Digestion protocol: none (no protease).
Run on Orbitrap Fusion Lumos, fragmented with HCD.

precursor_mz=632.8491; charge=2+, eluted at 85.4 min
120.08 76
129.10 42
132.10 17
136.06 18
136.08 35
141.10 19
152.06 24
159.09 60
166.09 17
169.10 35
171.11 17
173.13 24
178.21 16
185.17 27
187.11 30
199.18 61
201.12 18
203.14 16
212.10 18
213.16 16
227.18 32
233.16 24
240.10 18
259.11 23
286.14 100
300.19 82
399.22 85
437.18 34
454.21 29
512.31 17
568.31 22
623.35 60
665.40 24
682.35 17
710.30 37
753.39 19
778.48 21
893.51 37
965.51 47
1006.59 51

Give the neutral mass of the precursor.
1263.684 Da. Working: subtract the proton mass 1.00728 from the m/z, then multiply by 2.

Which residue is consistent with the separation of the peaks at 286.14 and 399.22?
Spacing 113.08 -> leucine or isoleucine (L/I), residue mass 113.08.

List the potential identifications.
DGILIAGGPGNPAL, 0.99

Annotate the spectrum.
{"132.10": "y1+", "203.14": "y2+", "212.10": "GGP internal", "286.14": "b3+", "300.19": "y3+", "399.22": "b4+", "512.31": "b5+", "568.31": "y6+", "682.35": "y8+", "753.39": "y9+", "965.51": "b11+"}

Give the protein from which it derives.
Carbamoyl-phosphate synthase [ammonia], mitochondrial (CPS1, P31327), residues 257 to 270.

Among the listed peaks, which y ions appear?
y1, y2, y3, y6, y8 and y9.

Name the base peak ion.
m/z 286.14 = b3+; the first 3 residues (DGI), charge 1+.

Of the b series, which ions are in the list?
b3, b4, b5 and b11.